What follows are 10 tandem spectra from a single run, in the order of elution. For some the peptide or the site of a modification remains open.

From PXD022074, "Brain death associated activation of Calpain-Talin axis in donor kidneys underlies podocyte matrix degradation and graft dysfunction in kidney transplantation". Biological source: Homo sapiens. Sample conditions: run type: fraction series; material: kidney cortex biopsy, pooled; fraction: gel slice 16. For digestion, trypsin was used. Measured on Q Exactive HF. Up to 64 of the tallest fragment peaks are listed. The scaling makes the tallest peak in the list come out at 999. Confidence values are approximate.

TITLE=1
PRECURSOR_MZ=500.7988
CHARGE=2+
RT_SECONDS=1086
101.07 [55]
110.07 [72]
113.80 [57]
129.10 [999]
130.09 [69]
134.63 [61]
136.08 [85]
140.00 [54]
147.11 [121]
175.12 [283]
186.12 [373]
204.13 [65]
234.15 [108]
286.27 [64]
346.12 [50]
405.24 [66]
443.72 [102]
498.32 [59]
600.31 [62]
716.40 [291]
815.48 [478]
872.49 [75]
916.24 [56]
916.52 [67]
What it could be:
1. GKVGRPTASK, fairly confident
PTMs: none; Intensity explained: 66%; Backbone bonds with an ion: 5 of 9; Stretches of unproven order: G1-K2, G4-R5, P6-A8
Assignments: 129.10 y1-H2O; 130.09 y1-NH3; 147.11 y1; 186.12 b2; 234.15 y2; 498.32 b5; 716.40 y7; 815.48 y8

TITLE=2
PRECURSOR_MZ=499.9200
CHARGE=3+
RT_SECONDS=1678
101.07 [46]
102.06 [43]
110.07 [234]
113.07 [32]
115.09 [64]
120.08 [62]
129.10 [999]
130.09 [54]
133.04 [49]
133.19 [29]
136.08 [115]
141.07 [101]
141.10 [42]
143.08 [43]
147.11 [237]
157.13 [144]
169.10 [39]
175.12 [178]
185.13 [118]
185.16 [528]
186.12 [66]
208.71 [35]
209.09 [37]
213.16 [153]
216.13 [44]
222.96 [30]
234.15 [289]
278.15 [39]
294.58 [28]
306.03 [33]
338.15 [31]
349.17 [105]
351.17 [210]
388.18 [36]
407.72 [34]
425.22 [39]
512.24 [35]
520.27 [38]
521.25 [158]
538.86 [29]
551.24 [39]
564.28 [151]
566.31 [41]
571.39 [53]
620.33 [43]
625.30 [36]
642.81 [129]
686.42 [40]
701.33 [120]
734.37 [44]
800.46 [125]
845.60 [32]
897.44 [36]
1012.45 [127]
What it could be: not identified

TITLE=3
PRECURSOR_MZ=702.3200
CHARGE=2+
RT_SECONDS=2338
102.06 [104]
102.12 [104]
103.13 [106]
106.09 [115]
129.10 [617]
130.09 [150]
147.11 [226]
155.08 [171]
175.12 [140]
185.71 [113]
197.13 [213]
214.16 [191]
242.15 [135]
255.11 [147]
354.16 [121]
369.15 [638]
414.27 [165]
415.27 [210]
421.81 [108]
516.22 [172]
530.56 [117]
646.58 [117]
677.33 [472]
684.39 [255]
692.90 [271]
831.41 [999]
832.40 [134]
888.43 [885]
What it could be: unidentified

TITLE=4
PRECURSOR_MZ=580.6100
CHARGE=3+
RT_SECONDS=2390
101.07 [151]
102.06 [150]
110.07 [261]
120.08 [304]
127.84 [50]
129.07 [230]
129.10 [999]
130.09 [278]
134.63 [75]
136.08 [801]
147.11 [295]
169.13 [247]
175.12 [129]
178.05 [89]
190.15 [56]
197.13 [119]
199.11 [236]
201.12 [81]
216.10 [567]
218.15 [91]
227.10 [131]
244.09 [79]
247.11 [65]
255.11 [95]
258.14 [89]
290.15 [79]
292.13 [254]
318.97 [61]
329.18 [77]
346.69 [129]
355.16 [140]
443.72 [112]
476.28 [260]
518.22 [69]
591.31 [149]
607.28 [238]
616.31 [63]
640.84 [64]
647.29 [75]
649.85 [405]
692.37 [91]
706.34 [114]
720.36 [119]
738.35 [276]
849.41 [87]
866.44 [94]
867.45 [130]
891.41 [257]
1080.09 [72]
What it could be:
1. STRDFIEGGADDSITR, fairly confident
PTMs: none; Intensity explained: 21%; Backbone bonds with an ion: 7 of 15; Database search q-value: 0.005; Source protein: 2-Hydroxyacid oxidase 2 (HAO2, Q9NYQ3); Residues: 20-35; Stretches of unproven order: S1-F5, G8-A10, S13-T15
Assignments: 102.06 imm(E); 120.08 imm(F); 175.12 y1; 476.28 y4; 591.31 y5; 607.28 b5; 692.37 a6; 706.34 y6; 720.36 b6; 849.41 b7; 891.41 y9

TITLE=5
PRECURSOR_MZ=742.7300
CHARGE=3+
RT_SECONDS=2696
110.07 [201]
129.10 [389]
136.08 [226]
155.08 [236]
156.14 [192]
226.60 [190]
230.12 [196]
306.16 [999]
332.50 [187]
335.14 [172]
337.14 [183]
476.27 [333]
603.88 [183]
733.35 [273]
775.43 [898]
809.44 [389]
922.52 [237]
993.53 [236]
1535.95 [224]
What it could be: none found

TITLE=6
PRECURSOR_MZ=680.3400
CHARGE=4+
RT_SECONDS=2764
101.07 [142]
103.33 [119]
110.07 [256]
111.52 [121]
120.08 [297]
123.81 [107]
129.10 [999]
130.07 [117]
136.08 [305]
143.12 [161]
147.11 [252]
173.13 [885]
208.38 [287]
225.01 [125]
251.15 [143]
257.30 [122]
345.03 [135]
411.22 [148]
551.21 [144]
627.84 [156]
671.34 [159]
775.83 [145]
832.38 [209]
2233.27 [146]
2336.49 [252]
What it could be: no confident match

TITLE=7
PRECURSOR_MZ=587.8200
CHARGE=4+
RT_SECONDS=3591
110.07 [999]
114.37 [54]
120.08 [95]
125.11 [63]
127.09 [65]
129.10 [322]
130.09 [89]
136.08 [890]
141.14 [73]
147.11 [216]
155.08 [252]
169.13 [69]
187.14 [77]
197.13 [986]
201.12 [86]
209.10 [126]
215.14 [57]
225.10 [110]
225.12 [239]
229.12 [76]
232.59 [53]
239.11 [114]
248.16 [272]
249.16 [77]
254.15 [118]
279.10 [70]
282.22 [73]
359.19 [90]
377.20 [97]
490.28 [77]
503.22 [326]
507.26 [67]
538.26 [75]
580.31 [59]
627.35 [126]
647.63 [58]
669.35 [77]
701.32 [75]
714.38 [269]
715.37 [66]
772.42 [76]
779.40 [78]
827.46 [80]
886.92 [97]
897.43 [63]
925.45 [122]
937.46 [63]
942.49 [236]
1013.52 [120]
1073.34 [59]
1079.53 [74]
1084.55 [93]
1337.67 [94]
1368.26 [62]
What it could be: no confident match

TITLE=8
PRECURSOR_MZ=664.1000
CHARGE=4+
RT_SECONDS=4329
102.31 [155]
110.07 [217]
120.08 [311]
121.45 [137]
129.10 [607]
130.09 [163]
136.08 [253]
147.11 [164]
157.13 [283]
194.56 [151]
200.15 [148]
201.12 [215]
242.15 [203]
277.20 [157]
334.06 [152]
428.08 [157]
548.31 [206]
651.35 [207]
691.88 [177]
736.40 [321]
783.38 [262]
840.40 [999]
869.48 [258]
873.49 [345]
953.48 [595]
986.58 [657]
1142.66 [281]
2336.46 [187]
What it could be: not identified

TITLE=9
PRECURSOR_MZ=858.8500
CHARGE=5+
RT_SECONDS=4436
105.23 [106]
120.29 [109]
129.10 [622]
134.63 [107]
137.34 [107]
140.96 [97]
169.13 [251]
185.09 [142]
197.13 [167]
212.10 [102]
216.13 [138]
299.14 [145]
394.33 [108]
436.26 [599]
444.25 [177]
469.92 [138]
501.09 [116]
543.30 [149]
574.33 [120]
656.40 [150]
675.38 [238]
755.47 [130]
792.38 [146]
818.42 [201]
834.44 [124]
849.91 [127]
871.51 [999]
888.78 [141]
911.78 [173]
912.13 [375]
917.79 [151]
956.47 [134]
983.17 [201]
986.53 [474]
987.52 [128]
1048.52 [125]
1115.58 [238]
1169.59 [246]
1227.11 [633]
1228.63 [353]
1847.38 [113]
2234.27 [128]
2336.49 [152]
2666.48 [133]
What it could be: unidentified

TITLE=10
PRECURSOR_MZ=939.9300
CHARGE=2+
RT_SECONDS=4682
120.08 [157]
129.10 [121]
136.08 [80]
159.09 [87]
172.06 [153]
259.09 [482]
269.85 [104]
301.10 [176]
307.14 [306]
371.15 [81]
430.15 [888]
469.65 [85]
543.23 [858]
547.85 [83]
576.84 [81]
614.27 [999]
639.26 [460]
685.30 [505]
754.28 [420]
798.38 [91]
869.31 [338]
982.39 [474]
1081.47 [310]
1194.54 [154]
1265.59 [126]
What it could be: unassigned